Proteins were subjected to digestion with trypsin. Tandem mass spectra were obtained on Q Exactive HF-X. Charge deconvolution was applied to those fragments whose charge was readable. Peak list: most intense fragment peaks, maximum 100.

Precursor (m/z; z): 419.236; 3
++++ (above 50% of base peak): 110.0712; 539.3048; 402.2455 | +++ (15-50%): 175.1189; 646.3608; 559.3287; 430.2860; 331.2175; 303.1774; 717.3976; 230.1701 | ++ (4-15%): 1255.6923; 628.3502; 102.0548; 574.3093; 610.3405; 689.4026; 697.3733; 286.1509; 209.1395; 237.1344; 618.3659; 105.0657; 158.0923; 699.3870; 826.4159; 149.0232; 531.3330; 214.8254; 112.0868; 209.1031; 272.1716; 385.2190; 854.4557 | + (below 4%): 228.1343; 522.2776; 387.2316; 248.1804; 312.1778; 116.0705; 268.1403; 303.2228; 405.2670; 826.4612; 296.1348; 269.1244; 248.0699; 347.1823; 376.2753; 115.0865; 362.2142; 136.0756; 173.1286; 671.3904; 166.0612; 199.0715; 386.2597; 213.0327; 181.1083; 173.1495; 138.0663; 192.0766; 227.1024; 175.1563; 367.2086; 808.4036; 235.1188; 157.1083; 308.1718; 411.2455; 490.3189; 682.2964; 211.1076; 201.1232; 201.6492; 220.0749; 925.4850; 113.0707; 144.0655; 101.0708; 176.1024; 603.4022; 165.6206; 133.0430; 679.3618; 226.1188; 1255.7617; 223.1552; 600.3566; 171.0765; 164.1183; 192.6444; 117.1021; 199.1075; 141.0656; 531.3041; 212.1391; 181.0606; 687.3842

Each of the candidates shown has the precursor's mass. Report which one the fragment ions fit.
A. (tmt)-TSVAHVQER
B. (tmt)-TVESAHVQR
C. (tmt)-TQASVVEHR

B
Ion matches (b and y): 3 for A, 14 for B and 4 for C.

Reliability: 0.99
Peak annotations:
110.07 immonium H
539.30 y4
402.25 y3
175.12 y1
646.36 b4
559.33 b3
430.29 b2
331.22 b1
303.18 y2
717.40 b5
230.17 intact tag
1255.69 prec
628.35 b4-H2O
102.05 immonium E
610.34 y5
689.40 a5
697.37 y6
286.15 y2-NH3
209.14 int HV-CO
237.13 int HV
618.37 a4
158.09 y1-NH3
699.39 b5-H2O
826.42 y7
531.33 a3
112.09 immonium R-NH3
209.10 int AH
385.22 y3-NH3
854.46 b6
228.13 int VQ
522.28 y4-NH3
303.22 a1
826.46 a6
296.13 int SAH
181.11 int AH-CO
808.40 y7-H2O
157.11 y1-H2O
308.17 int AHV
925.49 y8
101.07 immonium Q
679.36 y6-H2O